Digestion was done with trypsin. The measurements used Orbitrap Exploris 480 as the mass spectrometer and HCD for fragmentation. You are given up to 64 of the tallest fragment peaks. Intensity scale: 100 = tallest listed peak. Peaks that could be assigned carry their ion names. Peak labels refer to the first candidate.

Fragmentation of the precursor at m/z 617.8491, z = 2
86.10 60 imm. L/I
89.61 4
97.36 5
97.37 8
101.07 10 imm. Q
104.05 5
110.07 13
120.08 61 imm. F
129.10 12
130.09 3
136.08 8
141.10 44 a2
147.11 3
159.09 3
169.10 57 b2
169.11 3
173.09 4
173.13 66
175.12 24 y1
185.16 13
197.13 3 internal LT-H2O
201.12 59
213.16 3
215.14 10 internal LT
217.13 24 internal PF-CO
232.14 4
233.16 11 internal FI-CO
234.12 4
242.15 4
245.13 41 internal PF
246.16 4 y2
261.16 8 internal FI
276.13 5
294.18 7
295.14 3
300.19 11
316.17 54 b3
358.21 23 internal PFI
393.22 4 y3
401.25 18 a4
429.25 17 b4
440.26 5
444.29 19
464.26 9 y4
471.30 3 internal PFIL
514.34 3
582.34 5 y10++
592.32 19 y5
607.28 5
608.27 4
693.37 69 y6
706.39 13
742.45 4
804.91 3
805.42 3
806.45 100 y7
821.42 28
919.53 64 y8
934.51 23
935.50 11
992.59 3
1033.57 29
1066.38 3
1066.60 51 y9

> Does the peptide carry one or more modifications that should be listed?
The answer is no.

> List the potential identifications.
APFILTQAFAR (confidence 99%)

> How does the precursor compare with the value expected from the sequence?
A theoretical m/z of 617.8508 puts the error at -2.7 ppm.

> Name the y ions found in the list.
y1, y2, y3, y4, y5, y6, y7, y8, y9 and y10.

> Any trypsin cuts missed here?
Zero.

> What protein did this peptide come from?
Short-chain dehydrogenase/reductase SDR (Pden_2311, A1B4F8), residues 112 to 122.